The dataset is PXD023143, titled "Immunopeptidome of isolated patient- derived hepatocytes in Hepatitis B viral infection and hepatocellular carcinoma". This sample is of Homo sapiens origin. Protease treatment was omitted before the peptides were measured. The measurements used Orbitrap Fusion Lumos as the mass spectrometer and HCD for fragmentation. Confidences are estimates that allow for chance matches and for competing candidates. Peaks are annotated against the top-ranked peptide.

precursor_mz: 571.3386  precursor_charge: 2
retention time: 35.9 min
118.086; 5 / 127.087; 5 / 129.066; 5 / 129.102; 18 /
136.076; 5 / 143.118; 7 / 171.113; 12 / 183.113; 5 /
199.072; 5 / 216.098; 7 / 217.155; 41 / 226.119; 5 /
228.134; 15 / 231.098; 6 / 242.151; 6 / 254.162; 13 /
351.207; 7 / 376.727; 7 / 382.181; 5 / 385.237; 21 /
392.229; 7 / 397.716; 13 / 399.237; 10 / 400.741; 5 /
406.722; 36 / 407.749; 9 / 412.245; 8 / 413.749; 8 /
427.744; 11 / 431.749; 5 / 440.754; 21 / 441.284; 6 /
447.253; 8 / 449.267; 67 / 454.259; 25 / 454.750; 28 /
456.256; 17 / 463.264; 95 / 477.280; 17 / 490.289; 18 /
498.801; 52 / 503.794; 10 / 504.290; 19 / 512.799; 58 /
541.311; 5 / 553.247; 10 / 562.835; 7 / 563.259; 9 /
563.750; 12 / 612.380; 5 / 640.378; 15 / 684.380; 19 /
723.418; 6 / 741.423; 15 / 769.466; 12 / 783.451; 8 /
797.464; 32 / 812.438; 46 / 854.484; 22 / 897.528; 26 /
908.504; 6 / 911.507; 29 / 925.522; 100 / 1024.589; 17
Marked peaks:
118.086: y1+
217.155: y2+
254.162: b2+
684.380: b6+
797.464: b7+
399.237: b7++
854.484: b8+
427.744: b8++
925.522: b9+
463.264: b9++
1024.589: b10+
512.799: b10++
454.259: b9-H2O++
454.750: b9-NH3++
503.794: b10-H2O++
504.290: b10-NH3++
769.466: a7+
897.528: a9+
129.066: internal GA
143.118: internal IG-CO
171.113: internal IG
216.098: internal SQ
228.134: internal GAV
242.151: internal QI
Peptide candidates:
1) RPKSSQIGAVV - high, 99%
Modifications: none; Precursor mass error: +1.0 ppm; Intensity explained: 52%; Cleavages seen: 6 of 10; From protein: Pyridoxine-5'-phosphate oxidase (PNPO, Q9NVS9)